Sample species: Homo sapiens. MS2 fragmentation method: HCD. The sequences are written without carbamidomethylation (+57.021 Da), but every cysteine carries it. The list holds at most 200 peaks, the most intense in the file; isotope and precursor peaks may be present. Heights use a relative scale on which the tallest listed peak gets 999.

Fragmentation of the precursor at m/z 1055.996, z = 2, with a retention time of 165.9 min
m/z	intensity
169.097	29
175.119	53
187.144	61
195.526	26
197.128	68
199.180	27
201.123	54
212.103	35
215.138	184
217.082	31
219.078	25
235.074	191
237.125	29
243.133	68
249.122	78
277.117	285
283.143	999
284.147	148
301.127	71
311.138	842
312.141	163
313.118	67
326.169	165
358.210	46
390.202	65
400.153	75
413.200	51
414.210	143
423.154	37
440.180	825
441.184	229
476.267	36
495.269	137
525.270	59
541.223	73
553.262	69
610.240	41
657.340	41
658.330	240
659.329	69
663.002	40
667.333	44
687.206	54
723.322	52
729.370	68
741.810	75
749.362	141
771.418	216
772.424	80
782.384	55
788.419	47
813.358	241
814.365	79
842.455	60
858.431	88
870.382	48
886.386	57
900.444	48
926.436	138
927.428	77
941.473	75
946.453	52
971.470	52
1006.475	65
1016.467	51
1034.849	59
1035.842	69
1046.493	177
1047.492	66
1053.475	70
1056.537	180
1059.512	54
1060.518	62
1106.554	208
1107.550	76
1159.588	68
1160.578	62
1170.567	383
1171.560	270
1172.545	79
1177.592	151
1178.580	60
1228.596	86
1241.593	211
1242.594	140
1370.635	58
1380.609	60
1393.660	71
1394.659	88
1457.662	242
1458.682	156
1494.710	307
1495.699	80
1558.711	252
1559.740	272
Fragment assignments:
313.118  y2 +M(ox)F
400.153  y3 +S
813.358  y6 +HYL
926.436  y7 +L
1170.567  y9 +PF
1241.593  y10 +A
1370.635  y11 +E
1457.662  y12 +S
1558.711  y13 +T
311.138  b2 +YF
440.180  b3 +E
553.262  b4 +I
870.382  b7 +TSE
249.122  y2-CH4SO
749.362  y6-CH4SO
1106.554  y9-CH4SO
1177.592  y10-CH4SO
1393.660  y12-CH4SO
1494.710  y13-CH4SO
723.322  b6-H2O
283.143  a2
525.270  a4
169.097  int AP
187.144  int IT-CO
197.128  int IT-H2O
201.123  int LS
215.138  int IT
217.082  int SE
235.074  int SM(ox)
243.133  int EI
277.117  int FE
301.127  int HY
358.210  int PFL
390.202  int FEI
414.210  int LHY
495.269  int PFLH
658.330  int PFLHY
771.418  int PFLHYL
284.147  a2 13C
312.141  b2 13C
441.184  b3 13C
659.329  int PFLHY 13C
772.424  int PFLHYL 13C
814.365  y6 13C
1107.550  y9-CH4SO 13C
1171.560  y9 13C
1242.594  y10 13C
1394.659  y12-CH4SO 13C
Top candidate: YFEITSEAPFLHYLSM(ox)F
Estimated confidence: almost certain, 99%
Mods: oxidation on M16
Monoisotopic mass: 2109.9758 Da
From protein: Coronin-1A (CORO1A, P31146)
Organism: Homo sapiens
Precursor neutral mass: 2109.977 Da